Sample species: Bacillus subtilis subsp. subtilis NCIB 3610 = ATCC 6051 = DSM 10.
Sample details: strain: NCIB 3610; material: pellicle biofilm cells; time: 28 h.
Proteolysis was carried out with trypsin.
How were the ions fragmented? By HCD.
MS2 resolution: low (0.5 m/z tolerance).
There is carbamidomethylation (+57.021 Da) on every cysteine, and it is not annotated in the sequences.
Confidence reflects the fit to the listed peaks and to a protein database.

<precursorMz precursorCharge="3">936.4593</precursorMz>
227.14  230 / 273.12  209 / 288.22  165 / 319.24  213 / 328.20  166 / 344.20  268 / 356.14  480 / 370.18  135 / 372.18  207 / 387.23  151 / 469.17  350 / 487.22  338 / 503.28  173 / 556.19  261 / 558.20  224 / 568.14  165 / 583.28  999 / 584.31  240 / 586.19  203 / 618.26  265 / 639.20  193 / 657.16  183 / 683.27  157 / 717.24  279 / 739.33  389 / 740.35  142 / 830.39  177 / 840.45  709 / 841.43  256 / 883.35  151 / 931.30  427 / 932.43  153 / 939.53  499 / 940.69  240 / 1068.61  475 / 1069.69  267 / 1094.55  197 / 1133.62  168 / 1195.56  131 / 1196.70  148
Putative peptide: LSPEEPETPGLTMTETYTLVDALGDK (90%)
Modified residues: none; Elemental formula: C122H195N27O46S; Error: +3.2 ppm; Share of listed intensity explained: 23%; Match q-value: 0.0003; Taxon: Bacillus subtilis; Order not shown by the fragments: L1-E5, P6-T8, P9-E15, A22-L23, G24-K26
Identified fragments: 931.30: y9, 717.24: y7, 618.26: y6, 556.19: b5, 319.24: y3, 1094.55: y10, 830.39: y8, 503.28: y5, 932.43: y9 M+1, 883.35: b8, 1195.56: y11